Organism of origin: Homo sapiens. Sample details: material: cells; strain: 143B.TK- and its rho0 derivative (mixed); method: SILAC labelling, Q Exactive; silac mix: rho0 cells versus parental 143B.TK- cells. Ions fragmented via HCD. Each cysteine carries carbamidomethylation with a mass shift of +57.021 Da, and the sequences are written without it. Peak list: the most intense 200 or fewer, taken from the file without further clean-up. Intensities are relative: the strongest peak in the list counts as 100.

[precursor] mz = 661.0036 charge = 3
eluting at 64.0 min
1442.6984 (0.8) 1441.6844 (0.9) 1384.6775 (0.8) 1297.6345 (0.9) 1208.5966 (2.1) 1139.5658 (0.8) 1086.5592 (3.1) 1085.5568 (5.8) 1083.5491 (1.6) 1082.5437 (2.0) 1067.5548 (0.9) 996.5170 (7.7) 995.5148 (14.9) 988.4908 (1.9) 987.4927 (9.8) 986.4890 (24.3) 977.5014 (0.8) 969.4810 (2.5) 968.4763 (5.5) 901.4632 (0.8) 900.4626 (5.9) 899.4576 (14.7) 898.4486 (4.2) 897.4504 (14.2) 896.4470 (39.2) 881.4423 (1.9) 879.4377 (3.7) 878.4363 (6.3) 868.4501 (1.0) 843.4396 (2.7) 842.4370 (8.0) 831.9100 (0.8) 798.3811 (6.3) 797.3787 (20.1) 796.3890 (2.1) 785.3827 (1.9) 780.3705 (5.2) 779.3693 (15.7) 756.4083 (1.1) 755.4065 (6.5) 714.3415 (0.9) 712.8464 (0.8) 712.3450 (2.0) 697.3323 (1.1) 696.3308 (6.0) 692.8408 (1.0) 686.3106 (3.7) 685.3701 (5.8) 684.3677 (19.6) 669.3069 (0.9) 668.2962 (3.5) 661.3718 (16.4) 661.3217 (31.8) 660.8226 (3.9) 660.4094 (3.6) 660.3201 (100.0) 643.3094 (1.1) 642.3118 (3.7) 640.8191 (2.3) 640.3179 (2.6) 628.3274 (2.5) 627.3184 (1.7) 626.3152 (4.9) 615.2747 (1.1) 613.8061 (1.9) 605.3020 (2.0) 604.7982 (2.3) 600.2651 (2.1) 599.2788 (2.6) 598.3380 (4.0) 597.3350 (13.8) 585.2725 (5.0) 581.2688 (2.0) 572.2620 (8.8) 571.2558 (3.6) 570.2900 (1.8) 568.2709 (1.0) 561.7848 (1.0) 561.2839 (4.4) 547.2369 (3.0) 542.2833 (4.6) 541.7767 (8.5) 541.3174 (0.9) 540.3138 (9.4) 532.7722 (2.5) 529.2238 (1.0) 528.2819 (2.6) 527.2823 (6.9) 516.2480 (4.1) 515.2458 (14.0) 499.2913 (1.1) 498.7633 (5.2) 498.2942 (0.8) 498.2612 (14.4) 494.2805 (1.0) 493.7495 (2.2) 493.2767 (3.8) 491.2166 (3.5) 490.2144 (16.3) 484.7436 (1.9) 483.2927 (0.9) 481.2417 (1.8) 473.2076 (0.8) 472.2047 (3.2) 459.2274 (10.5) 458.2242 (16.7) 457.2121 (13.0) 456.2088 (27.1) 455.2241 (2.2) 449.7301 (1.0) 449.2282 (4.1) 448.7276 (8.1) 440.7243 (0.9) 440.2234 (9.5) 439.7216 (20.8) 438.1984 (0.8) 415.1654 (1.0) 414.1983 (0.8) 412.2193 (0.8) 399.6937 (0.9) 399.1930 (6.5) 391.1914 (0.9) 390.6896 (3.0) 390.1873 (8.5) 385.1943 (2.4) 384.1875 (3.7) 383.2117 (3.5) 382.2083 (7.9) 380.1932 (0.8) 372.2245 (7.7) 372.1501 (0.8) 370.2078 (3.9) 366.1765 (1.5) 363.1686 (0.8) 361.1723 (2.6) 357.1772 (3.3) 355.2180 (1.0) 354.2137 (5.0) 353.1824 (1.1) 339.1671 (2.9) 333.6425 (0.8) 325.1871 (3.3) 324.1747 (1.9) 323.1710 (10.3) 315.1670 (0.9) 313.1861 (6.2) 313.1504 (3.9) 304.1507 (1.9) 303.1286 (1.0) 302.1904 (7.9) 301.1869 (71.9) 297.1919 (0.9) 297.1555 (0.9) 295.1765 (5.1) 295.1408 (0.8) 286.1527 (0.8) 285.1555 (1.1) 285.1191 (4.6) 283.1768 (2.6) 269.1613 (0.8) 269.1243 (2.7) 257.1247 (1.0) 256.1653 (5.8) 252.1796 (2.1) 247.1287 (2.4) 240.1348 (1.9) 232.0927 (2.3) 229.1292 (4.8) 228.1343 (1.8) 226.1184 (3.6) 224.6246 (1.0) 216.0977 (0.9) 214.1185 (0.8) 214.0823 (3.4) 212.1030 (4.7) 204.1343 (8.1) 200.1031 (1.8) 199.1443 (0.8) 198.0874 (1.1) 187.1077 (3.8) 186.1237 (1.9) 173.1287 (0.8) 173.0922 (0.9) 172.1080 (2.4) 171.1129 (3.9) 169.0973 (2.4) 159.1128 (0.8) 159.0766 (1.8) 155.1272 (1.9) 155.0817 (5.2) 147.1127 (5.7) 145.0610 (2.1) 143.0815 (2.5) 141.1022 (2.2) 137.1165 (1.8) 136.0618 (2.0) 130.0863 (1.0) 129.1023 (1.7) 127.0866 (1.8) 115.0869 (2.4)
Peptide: PPGTGASGATVVSGSASGPAAPGK
Est. probability: 0.99
Chemical formula: C83H137N25O31 | Monoisotopic mass: 1979.9912 Da | Error: -1.1 ppm | Bond coverage: 17 of 23 | Protein: Transcription initiation factor TFIID subunit 5 (TAF5, Q15542) | Residues: 163-186 | Species: Homo sapiens | Observed mass: 1979.989 Da | Stretches of unproven order: P1-T4, G5-A6, G8-A9, P19-A20
Labelled peaks: 115.0869 -> int. AA-CO; 127.0866 -> int. PG-CO; 129.1023 -> y1-H2O; 130.0863 -> y1-NH3; 141.1022 -> int. PA-CO; 143.0815 -> int. AA; 145.0610 -> int. SG; 147.1127 -> y1; 155.0817 -> int. PG; 159.0766 -> int. GT; 169.0973 -> int. PA; 173.0922 -> int. AT; 186.1237 -> y2-H2O; 187.1077 -> y2-NH3; 198.0874 -> int. GTG-H2O; 199.1443 -> int. VV; 204.1343 -> y2; 214.0823 -> int. SGS-H2O; 216.0977 -> int. GTG; 226.1184 -> int. GPA; 232.0927 -> int. SGS; 240.1348 -> int. PAA; 283.1768 -> y3-H2O; 297.1555 -> int. GPAA; 301.1869 -> y3; 302.1904 -> y3 M+1; 303.1286 -> int. SGSA; 313.1504 -> int. PGTG; 325.1871 -> a4; 353.1824 -> b4; 354.2137 -> y4-H2O; 355.2180 -> y4-H2O M+1; 372.2245 -> y4; 384.1875 -> int. PGTGA; 481.2417 -> b6; 484.7436 -> y12-H2O++; 493.7495 -> y12++; 540.3138 -> y6; 541.3174 -> y6 M+1; 568.2709 -> b7; 597.3350 -> y7; 598.3380 -> y7 M+1; 684.3677 -> y8; 685.3701 -> y8 M+1; 696.3308 -> b9; 697.3323 -> b9 M+1; 755.4065 -> y9; 756.4083 -> y9 M+1; 779.3693 -> b10-H2O; 780.3705 -> b10-H2O M+1; 797.3787 -> b10; 798.3811 -> b10 M+1; 842.4370 -> y10; 843.4396 -> y10 M+1; 868.4501 -> a11; 878.4363 -> b11-H2O; 879.4377 -> b11-H2O M+1; 881.4423 -> y11-H2O; 896.4470 -> b11; 897.4504 -> b11 M+1; 898.4486 -> b11 M+2; 899.4576 -> y11; 900.4626 -> y11 M+1; 901.4632 -> y11 M+2; 968.4763 -> y12-H2O; 969.4810 -> y12-H2O M+1; 977.5014 -> b12-H2O; 986.4890 -> y12; 987.4927 -> y12 M+1; 988.4908 -> y12 M+2; 995.5148 -> b12; 996.5170 -> b12 M+1; 1067.5548 -> y13-H2O; 1082.5437 -> b13; 1083.5491 -> b13 M+1; 1085.5568 -> y13; 1086.5592 -> y13 M+1; 1139.5658 -> b14; 1208.5966 -> b15-H2O; 1297.6345 -> b16; 1384.6775 -> b17; 1441.6844 -> b18; 1442.6984 -> b18 M+1